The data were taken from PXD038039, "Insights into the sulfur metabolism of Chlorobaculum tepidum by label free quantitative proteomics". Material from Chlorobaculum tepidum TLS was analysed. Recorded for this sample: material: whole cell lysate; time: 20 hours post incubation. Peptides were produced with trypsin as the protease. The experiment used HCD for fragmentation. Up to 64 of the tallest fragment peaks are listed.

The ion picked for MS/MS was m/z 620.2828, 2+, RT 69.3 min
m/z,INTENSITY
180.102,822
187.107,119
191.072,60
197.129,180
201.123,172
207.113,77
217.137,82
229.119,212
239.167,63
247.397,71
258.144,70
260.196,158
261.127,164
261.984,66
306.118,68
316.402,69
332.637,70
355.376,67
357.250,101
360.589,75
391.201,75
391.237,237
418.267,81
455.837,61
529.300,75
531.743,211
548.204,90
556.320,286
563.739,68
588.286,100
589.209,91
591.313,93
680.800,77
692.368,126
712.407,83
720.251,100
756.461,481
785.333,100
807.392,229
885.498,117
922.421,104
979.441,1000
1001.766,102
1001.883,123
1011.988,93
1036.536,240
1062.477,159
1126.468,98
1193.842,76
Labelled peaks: y2+ +IK (260.196) | y3+ +M (391.237) | y5+ +AE (591.313) | y6+ +T (692.368) | y7+ +D (807.392) | y8+ +D (922.421) | y9+ +G (979.441) | y10+ +M[+15.9949] (1126.468) | y10++ (563.739) | b2+ +LM[+15.9949] (261.127) | b5+ +GDD (548.204) | y10-CH4SO+ (1062.477) | y10-CH4SO++ (531.743) | b2-CH4SO+ (197.129) | b8-CH4SO+ (785.333) | prec-CH4SO++ (588.286)
Proposed peptides:
* LM[+15.9949]GDDTAEMIK [firm, 99%]
Calculated mass: 1238.5523 Da | Mass error: -1.0 ppm | Bonds covered: 8 of 10 | Source protein: Transcriptional regulator, putative (CT0903, Q8KDZ1) | Position in protein: 160-170 | Species: Chlorobaculum tepidum | Precursor neutral mass: 1238.551 Da